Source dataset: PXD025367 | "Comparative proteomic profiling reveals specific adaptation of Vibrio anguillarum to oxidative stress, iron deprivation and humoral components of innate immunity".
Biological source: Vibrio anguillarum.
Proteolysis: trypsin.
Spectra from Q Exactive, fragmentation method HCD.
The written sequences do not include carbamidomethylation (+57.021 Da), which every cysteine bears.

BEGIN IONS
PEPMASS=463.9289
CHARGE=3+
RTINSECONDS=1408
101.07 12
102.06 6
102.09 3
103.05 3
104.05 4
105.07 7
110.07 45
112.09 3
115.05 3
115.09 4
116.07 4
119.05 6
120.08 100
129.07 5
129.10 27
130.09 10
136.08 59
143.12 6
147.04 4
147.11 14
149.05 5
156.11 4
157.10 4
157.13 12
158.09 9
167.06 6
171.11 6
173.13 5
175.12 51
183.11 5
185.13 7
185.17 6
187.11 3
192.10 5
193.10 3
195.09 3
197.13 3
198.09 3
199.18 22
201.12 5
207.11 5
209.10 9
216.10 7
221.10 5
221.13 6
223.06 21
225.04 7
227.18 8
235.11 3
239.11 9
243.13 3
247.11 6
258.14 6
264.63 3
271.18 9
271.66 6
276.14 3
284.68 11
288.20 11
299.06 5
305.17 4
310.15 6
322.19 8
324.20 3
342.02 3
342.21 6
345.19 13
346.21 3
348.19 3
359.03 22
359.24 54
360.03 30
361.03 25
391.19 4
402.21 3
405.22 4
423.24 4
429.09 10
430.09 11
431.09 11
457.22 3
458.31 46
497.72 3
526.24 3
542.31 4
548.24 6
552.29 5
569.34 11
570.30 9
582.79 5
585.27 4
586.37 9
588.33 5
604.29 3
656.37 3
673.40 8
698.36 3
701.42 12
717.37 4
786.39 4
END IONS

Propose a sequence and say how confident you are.
IAHTFFSQVALR
Estimated confidence: very strong, 99%
Competing matches: n/a

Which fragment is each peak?
101.07 imm. Q; 110.07 imm. H; 112.09 imm. R-17; 120.08 imm. F; 143.12 VA-28 internal; 157.13 a_2; 158.09 y_1-17; 171.11 VA internal; 175.12 y_1; 185.13 b_2; 198.09 SQ-18 internal; 207.11 FS-28 internal; 209.10 AH internal; 216.10 SQ internal; 221.10 HT-18 internal; 235.11 FS internal; 239.11 HT internal; 271.18 y_2-17; 288.20 y_2; 310.15 AHT internal; 322.19 b_3; 342.21 y_3-17; 359.24 y_3; 405.22 b_4-18; 423.24 b_4; 457.22 AHTF internal; 458.31 y_4; 542.31 a_5; 552.29 b_5-18; 569.34 y_5-17; 570.30 b_5; 586.37 y_5; 656.37 y_6-17; 673.40 y_6; 717.37 b_6; 786.39 b_7-18

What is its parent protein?
Succinylglutamate desuccinylase/aspartoacylase family protein (EAY46_05260, A0AAW4BA08), residues 136 to 147; the same sequence is also encoded elsewhere (other genes: 1).

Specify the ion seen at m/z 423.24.
Ion: b_4. m/z: 423.24. Corresponds to the first 4 residues (IAHT), charge 1+.

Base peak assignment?
For m/z 120.08, the assignment is imm. F: the immonium ion of phenylalanine.